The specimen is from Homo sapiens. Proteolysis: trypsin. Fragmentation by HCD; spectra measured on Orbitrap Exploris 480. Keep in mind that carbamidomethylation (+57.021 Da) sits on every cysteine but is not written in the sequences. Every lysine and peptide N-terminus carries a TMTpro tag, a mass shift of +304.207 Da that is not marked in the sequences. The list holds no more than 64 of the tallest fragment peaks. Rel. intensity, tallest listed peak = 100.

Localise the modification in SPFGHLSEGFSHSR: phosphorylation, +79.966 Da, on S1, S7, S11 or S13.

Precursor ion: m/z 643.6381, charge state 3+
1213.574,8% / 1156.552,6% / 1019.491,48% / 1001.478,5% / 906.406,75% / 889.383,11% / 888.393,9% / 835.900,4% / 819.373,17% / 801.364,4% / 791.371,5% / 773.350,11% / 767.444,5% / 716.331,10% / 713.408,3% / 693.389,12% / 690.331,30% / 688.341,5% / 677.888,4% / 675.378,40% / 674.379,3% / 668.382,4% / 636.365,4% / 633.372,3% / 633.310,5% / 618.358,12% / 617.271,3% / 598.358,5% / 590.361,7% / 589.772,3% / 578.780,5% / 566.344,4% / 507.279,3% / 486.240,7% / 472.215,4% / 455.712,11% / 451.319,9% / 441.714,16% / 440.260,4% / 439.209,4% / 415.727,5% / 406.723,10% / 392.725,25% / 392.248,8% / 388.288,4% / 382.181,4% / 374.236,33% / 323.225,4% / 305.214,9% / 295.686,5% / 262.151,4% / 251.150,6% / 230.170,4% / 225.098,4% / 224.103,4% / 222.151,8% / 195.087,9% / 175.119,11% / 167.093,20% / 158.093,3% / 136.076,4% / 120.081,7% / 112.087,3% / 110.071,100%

S[Phospho]PFGHLSEGFSHSR, with S1 as the site. The site that agrees with b5++ at 455.712, y8 at 906.406 and y9 at 1019.491 is S1 and not S7. The ions y6 at 690.331, y8 at 906.406 and y9 at 1019.491 fit S1 and not S11. The ions y6 at 690.331, y8 at 906.406 and y9 at 1019.491 fit S1 and not S13.

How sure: 99%
Annotation:
175.12	y1
262.15	y2
486.24	y4
633.31	y5
690.33	y6
819.37	y7
906.41	y8
1019.49	y9
1156.55	y10
578.78	y10++
1213.57	y11
472.22	b1
716.33	b3
773.35	b4
455.71	b5++
158.09	y1-NH3
382.18	y3-NH3
801.36	y7-H2O
888.39	y8-H2O
889.38	y8-NH3
1001.48	y9-H2O
618.36	b3-H3PO4
675.38	b4-H3PO4
406.72	b5-H3PO4++
688.34	a3
167.09	internal GH-CO
195.09	internal GH
225.10	internal SH
251.15	internal HL
439.21	internal PFGH
110.07	imm(H)
112.09	imm(R-NH3)
120.08	imm(F)
305.21	cleaved tag